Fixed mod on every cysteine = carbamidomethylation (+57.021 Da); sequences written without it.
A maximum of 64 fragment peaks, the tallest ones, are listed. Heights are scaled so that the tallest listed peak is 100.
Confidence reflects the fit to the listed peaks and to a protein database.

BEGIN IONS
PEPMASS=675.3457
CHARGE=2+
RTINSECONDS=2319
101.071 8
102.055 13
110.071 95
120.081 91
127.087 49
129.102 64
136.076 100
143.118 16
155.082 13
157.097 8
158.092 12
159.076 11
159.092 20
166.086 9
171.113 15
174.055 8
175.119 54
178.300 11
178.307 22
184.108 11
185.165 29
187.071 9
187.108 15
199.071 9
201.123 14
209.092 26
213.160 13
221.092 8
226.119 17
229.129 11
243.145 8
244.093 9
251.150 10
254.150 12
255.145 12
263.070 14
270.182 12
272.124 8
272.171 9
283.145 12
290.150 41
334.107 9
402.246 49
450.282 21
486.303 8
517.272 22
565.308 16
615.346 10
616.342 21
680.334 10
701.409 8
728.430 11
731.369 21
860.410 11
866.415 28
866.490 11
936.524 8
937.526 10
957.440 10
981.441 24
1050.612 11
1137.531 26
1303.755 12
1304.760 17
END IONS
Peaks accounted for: 175.119 is y1 +R, 450.282 is y3 +KF, 565.308 is y4 +D, 680.334 is y5 +D, 866.415 is y6 +W, 981.441 is y7 +D, 1137.531 is y9 +GV, 213.160 is b2 +VL, 270.182 is b3 +G, 158.092 is y1-NH3, 185.165 is a2, 272.124 is int. GVD, 120.081 is imm(F), 159.092 is imm(W)
Likeliest peptide: VLGVDWDDKFR (0.99)
Mods: none
Precursor error: -0.5 ppm
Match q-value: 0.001
Protein: AAA+ ATPase domain-containing protein (O3P69_001483, A0AAW0UXR1)
Species: Scylla paramamosain
Termini: one end was not made by the enzyme
Residues the ladder does not order: V1-L2, K9-F10

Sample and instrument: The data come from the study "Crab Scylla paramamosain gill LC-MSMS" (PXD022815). The material is from Scylla paramamosain. The peptides result from digestion with trypsin. Measured on Orbitrap Fusion Lumos (HCD).